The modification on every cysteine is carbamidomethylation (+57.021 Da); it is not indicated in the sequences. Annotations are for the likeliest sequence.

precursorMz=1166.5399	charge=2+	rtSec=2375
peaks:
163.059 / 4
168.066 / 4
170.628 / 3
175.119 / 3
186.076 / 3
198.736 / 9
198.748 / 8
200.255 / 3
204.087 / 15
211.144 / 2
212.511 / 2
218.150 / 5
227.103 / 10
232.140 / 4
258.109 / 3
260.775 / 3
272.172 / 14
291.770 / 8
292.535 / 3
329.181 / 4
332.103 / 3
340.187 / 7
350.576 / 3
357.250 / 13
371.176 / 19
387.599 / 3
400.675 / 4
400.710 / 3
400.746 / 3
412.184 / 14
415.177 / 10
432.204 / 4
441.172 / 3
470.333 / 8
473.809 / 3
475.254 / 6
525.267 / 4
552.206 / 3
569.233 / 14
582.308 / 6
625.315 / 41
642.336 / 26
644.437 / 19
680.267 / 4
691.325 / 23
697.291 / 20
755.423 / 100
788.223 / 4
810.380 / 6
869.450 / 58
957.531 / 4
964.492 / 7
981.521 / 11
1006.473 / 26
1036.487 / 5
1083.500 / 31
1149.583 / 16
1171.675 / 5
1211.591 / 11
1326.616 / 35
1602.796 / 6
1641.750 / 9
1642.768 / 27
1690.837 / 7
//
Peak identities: 218.150 -> y2, 475.254 -> y4, 691.325 -> y6, 1006.473 -> y9, 1083.500 -> b9, 1211.591 -> b10, 1326.616 -> b11, 1641.750 -> b14, 329.181 -> y3-NH3
Putative peptide: (-17.03)-QVEEERETVKDSLDSEEQAK
Confidence in the match: strong
Calculated monoisotopic mass: 2331.0714 Da | Precursor error: -2.6 ppm | Explained intensity: 20% | Bonds covered: 6 of 19 | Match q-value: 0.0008

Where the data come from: In terms of species, the sample is from Schistosoma mansoni. Sample conditions: material: esophageal fragment; time: adult, 45 days after mouse infection. The protein sample was treated with trypsin for digestion.